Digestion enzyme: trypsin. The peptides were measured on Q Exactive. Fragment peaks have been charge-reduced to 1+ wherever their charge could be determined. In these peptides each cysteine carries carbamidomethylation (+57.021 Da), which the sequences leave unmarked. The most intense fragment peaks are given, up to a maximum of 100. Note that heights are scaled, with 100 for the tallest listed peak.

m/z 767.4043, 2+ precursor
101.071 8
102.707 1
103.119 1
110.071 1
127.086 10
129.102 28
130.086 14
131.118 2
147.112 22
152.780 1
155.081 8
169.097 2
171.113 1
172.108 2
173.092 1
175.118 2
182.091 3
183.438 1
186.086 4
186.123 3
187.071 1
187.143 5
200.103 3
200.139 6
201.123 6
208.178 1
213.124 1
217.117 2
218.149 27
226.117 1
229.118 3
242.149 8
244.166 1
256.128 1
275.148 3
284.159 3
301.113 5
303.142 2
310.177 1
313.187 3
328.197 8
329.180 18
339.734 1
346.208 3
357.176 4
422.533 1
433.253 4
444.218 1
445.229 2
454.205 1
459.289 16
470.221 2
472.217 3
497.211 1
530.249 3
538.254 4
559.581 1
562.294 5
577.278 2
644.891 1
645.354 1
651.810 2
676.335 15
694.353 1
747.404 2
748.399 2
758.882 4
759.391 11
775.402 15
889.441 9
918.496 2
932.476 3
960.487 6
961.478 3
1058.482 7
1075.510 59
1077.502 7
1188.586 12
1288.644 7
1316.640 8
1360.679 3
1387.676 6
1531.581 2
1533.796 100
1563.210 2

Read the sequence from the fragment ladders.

Precursor neutral mass is 1532.794 Da (m/z 767.4043, charge state 2+).

We read the y series from the C-terminus, starting from water plus a proton (19.018):
y1 147.112: +128.094 = K
y2 218.149: +71.037 = A
y3 346.208: +128.059 = Q
y4 459.289: +113.081 = L/I
y ion 645.354: +186.065 = perhaps W, or A + D, or E + G (order unknown)
y ion 759.391: +114.037 = N
Whole peptide (MH+) minus the last y ion: 774.41 = an unread stretch

Take a proton (1.007) as the start and read the b series from the N-terminus:
b ion 433.253: +432.246 = an unread stretch
b ion 562.294: +129.041 = E
b ion 676.335: +114.041 = N
b ion 775.402: +99.067 = V
b ion 889.441: +114.039 = N
b ion 960.487: +71.046 = A
b ion 1075.510: +115.023 = D
b ion 1188.586: +113.076 = L/I
b ion 1316.640: +128.054 = Q
b ion 1387.676: +71.036 = A
The gap from the last b ion to the whole peptide (MH+, less water) is 128.11, which corresponds to K

Result: [432.246 Da]ENVNADLQAK, incomplete where a mass is shown. Any L could be I.

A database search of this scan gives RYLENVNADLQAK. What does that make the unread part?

RYL weighs 432.249, for the gap of 432.246.
The peptide's calculated mass is 1532.795 Da.

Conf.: 99%
Fragment ions: imm. Q at 101.071, y1-H2O at 129.102, y1-NH3 at 130.086, y1 at 147.112, int(QA-CO) at 172.108, int(NA) at 186.086, int(AD) at 187.071, int(QA) at 200.103, y2-H2O at 200.139, y2-NH3 at 201.123, y2 at 218.149, int(DL) at 229.118, int(LQ) at 242.149, int(NAD) at 301.113, b2-NH3 at 303.142, int(LQA) at 313.187, y3-H2O at 328.197, y3-NH3 at 329.180, y3 at 346.208, int(LEN) at 357.176, b3 at 433.253, b7^2 at 445.229, y4 at 459.289, b9^2 at 538.254, b4 at 562.294, y6 at 645.354, b5 at 676.335, b12^2 at 694.353, a6 at 747.404, p-NH3^2 at 758.882, y7 at 759.391, b6 at 775.402, b7 at 889.441, b8 at 960.487, b9-NH3 at 1058.482, b9 at 1075.510, b10 at 1188.586, b11 at 1316.640, y12-NH3 at 1360.679, b12 at 1387.676, p at 1533.796